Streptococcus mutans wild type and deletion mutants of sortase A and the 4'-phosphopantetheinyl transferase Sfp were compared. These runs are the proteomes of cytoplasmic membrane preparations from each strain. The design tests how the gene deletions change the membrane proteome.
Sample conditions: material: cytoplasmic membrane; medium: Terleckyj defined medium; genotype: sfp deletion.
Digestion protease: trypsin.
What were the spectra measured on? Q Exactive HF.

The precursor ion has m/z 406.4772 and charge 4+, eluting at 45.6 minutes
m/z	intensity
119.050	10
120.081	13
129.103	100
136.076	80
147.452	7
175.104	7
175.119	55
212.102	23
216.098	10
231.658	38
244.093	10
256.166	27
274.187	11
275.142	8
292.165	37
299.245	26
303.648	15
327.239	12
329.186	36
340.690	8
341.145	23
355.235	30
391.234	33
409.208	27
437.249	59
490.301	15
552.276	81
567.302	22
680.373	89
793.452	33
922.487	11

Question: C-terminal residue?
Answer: Arginine, R.

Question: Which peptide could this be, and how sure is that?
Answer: YKVVPNEIKDYVR
Estimated confidence: 99%

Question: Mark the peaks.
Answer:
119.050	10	unknown
120.081	13	unknown
129.103	100	unknown
136.076	80	imm. Y
147.452	7	unknown
175.104	7	unknown
175.119	55	y1
212.102	23	int(PN)
216.098	10	int(NE-CO)
231.658	38	unknown
244.093	10	int(NE)
256.166	27	unknown
274.187	11	y2
275.142	8	b2-NH3
292.165	37	b2
299.245	26	unknown
303.648	15	unknown
327.239	12	int(KVV)
329.186	36	unknown
340.690	8	y5^2
341.145	23	int(PNE)
355.235	30	unknown
391.234	33	b3
409.208	27	unknown
437.249	59	y3
490.301	15	b4
552.276	81	y4
567.302	22	y9^2
680.373	89	y5
793.452	33	y6
922.487	11	y7

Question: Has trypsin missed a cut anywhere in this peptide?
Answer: 2, namely after K2 and K9.